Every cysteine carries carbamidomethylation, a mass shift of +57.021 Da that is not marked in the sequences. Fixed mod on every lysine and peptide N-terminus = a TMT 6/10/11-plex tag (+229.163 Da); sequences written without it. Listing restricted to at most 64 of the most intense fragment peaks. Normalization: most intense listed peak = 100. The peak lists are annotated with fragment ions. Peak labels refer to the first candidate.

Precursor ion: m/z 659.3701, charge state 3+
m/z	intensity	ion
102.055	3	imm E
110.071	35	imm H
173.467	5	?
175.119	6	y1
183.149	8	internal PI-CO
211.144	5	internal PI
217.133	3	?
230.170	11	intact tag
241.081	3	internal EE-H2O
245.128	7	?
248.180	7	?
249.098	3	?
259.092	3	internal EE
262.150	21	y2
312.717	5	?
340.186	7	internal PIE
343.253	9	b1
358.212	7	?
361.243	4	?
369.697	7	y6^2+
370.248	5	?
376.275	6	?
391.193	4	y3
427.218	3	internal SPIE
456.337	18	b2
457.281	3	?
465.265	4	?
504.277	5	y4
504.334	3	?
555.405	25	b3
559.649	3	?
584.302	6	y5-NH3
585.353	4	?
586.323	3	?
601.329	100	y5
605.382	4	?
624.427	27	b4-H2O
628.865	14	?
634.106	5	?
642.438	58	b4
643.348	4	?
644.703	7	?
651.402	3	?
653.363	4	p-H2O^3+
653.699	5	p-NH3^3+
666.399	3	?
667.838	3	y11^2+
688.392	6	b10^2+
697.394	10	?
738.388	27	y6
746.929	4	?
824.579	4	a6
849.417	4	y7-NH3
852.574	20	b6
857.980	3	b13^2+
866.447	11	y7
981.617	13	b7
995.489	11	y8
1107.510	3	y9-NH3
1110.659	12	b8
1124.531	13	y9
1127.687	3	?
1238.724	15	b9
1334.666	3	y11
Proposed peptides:
1. LIVSPIEEQHPLESR, 0.99
Mods: only the fixed ones
Elemental formula: C85[13C]4H147N22[15N]O27
Intensity explained: 80%
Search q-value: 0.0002
Protein match: Putative oxysterol binding protein (CTHT_0010330, G0S0K4)
Location: 297-311
Organism: Chaetomium thermophilum
Precursor neutral mass: 1975.088 Da

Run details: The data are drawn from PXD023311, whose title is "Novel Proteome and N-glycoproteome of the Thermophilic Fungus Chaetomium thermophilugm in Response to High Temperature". Organism of origin: Thermochaetoides thermophila. Sample conditions: strain: CGMCC 3.17990; material: mycelium; medium: CCM medium; time: 3 days growth; temperature: 30, 50 and 55 °C mixed in one TMT set; fraction: 14. Digestion: trypsin. Fragmentation by HCD; spectra measured on Q Exactive Plus.